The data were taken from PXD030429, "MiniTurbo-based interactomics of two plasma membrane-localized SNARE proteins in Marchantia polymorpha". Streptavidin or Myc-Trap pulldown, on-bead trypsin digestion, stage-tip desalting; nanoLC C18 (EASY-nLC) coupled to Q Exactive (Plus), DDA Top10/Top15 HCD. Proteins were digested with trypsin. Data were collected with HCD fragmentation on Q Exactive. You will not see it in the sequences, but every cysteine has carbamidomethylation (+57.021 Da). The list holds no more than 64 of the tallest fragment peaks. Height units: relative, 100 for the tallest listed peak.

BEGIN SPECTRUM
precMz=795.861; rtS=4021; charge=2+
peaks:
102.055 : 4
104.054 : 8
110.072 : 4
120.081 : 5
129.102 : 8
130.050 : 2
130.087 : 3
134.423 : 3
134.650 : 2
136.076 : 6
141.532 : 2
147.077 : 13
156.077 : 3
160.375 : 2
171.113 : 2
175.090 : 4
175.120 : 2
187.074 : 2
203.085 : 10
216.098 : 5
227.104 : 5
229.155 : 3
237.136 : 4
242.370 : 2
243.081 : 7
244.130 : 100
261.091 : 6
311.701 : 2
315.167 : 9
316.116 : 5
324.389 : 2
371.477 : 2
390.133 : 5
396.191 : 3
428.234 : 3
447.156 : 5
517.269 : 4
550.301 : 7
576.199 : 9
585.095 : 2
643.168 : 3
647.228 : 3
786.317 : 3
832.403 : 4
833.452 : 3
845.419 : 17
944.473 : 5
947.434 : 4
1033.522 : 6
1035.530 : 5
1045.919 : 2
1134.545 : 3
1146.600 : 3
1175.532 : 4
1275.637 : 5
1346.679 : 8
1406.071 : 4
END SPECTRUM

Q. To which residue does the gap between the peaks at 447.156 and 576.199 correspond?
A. Gap of 129.043 observed, consistent with residue mass 129.043 for glutamate (E).

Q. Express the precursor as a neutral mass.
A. 1589.707 Da, from (m/z − 1.00728) × 2.

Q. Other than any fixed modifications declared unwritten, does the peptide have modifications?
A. Yes. The peptide carries the following: acetylation on the N-terminus.

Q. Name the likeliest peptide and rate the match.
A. [+42.0106]-SMEGEAVGADVEAAGR, 0.99

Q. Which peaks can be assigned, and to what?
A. 102.055 a1, 104.054 imm. M, 130.050 b1, 175.120 y1, 243.081 b2-H2O, 261.091 b2, 316.116 internal-EGE, 390.133 b3, 447.156 b4, 576.199 b5, 647.228 b6, 845.419 y9, 944.473 y10

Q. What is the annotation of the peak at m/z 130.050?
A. m/z 130.050: b1, the first residue (S), charge 1+.

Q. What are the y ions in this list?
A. y1, y9 and y10.

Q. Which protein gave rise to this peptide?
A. Nucleoporin Nup133/Nup155-like N-terminal domain-containing protein (AXG93_4031s1120, A0A176WFD6), residues 2 to 17.